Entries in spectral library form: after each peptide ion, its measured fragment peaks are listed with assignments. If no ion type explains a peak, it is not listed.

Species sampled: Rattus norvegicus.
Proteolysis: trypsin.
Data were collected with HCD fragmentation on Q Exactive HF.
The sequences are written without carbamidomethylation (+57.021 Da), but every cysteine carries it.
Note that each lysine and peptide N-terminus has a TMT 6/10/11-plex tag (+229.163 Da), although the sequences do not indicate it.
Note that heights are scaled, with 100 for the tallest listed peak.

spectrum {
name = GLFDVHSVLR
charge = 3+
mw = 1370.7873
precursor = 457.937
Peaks
662.372 (100) = b4
110.072 (85) = immonium H
474.304 (77) = y4
306.185 (32) = y5++
611.363 (21) = y5
761.443 (20) = b5
120.081 (18) = immonium F
175.119 (15) = y1
400.276 (15) = b2
297.180 (13) = y5-H2O++
237.135 (12) = internal-VH
230.170 (11) = whole tag
547.345 (10) = b3
387.272 (10) = y3
355.719 (9) = y6++
271.176 (7) = y2-NH3
346.712 (6) = y6-H2O++
158.092 (4) = y1-NH3
209.140 (4) = internal-VH-CO
593.349 (4) = y5-H2O
288.202 (3) = y2
287.192 (3) = b1
225.099 (3) = internal-HS
710.430 (3) = y6
733.443 (3) = a5
449.755 (3) = b6++
187.108 (3) = internal-SV
372.282 (3) = a2
825.457 (3) = y7
324.167 (2) = internal-VHS
456.294 (2) = y4-H2O
451.934 (2) = precursor-H2O+++
594.339 (2) = y5-NH3
519.349 (2) = a3
263.103 (2) = internal-FD
112.087 (2) = immonium R-NH3
}
Match confidence: 99%